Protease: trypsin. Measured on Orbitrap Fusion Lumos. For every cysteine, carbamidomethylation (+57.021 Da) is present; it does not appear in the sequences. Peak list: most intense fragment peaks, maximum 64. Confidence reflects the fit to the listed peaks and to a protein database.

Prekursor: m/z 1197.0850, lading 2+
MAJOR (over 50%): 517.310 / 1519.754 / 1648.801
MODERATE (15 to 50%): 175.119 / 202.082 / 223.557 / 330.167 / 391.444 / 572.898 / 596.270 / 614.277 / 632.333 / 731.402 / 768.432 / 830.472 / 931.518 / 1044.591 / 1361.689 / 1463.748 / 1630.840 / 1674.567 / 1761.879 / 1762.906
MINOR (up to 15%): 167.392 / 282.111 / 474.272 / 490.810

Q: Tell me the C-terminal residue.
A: Arginine [R].

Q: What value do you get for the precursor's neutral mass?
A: Take the m/z, subtract 1.00728, multiply what remains by 2, and you get 2392.155 Da.

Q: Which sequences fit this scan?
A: {"SNIDTTIEGTSDDLTVVDAASLR": "99%"}

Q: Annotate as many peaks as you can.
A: y(15) = 1519.75, y(16) = 1648.80, y(5) = 517.31, y(13) = 1361.69, y(10) = 1044.59, y(7) = 731.40, y(17) = 1761.88, y(6) = 632.33, b(2) = 202.08, y(9) = 931.52, b(6)-H2O = 614.28, y(8) = 830.47, int IDT = 330.17, y(1) = 175.12

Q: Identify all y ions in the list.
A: y1, y5, y6, y7, y8, y9, y10, y13, y15, y16 and y17.

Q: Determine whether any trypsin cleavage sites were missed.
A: Zero.

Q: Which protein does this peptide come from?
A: Mitochondrial fission factor (MFF, Q9GZY8), residues 275 to 297.